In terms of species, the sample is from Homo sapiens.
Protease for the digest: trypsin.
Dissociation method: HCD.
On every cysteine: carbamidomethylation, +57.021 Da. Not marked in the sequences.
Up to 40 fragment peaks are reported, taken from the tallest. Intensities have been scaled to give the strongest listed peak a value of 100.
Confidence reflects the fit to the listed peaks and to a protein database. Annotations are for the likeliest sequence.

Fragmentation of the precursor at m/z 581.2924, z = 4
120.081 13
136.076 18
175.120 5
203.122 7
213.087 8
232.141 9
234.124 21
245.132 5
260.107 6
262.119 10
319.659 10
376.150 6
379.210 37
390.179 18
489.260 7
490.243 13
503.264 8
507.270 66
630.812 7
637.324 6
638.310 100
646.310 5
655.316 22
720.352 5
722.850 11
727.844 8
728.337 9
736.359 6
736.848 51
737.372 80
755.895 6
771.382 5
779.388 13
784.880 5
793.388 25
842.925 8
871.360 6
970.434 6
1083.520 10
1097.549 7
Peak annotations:
mz,ion
638.310,y5
737.372,y6
507.270,y4
736.848,b12²⁺
379.210,y3
793.388,b13²⁺
655.316,b11²⁺
234.124,a2
136.076,imm(Y)
390.179,b3
120.081,imm(F)
490.243,y4-NH3
262.119,b2
319.659,y5²⁺
232.141,y2
728.337,y12²⁺
503.264,b4
727.844,b12-H2O²⁺
842.925,b14²⁺
213.087,int DP
489.260,y4-H2O
1097.549,b9
376.150,int PDY
260.107,int MQ
175.120,y1
646.310,b11-H2O²⁺
720.352,y6-NH3
784.880,b13-NH3²⁺
Match: NFQIVHKN[Deamidated]DPDYIVMQFGR
Confidence: 99%
Could also be: n/a
PTMs: deamidation on N8
Mass error: +6.1 ppm
Intensity explained: 87%
Cleavages seen: 13 of 18
Organism: Homo sapiens
Order not shown by the fragments: N1-F2, V5-K7, N8-D9, P10-D11